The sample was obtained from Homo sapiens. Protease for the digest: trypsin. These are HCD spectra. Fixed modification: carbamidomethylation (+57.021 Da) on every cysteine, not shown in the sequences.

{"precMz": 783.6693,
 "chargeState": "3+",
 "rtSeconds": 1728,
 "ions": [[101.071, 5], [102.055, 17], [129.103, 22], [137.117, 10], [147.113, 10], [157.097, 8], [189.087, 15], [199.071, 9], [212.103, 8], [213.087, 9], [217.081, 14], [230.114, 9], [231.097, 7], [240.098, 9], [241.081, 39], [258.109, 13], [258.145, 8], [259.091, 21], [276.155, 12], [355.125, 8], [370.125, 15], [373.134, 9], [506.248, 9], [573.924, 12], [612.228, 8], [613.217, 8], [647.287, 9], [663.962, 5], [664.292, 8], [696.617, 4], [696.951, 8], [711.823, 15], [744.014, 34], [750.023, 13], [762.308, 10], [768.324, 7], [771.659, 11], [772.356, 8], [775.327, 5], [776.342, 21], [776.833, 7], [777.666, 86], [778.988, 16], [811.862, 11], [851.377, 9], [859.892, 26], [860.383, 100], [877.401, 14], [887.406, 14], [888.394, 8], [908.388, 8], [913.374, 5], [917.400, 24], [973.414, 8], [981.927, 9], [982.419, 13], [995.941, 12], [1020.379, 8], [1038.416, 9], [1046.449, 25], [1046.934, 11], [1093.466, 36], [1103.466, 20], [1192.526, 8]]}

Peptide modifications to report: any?
Yes, it is modified: deamidation on Q18.

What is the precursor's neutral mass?
In daltons, 2347.986, from (m/z − 1.00728) × 3.

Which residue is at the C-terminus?
Lysine, K.

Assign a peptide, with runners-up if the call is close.
QEEENPAEETGEEKQDTQ(deam)EK
Chance of being right: 0.95
Close rivals: QEEENPAEETGEEKQ(deam)DTQEK, probability 0.05

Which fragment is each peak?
{"a1": 101.071, "imm E": 102.055, "y1-H2O": 129.103, "y1": 147.113, "DT-CO internal": 189.087, "DT-H2O internal": 199.071, "NP internal": 212.103, "ET-H2O internal": 213.087, "DT internal": 217.081, "a2": 230.114, "ET internal": 231.097, "b2-H2O": 240.098, "b2-NH3": 241.081, "b2": 258.109, "y2-H2O": 258.145, "EE internal": 259.091, "y2": 276.155, "EEN-H2O internal": 355.125, "b3-NH3": 370.125, "EEN internal": 373.134, "y4": 506.248, "b5-H2O": 612.228, "b5-NH3": 613.217, "y11²⁺": 647.287, "y12²⁺": 711.823, "y13²⁺": 776.342, "precursor-H2O³⁺": 777.666, "y14²⁺": 811.862, "y15-H2O²⁺": 851.377, "y15²⁺": 860.383, "y16-H2O²⁺": 908.388, "b16-H2O²⁺": 913.374, "y16²⁺": 917.400, "y17-NH3²⁺": 973.414, "y17²⁺": 981.927, "b9-H2O": 1038.416, "y18²⁺": 1046.449, "y10": 1192.526}

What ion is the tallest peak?
That peak, m/z 860.383, is y15²⁺: the last 15 residues (PAEETGEEKQDTQEK), charge 2+.

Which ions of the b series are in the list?
b2.

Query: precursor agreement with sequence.
m/z (calc) = 783.6665; error = +3.6 ppm.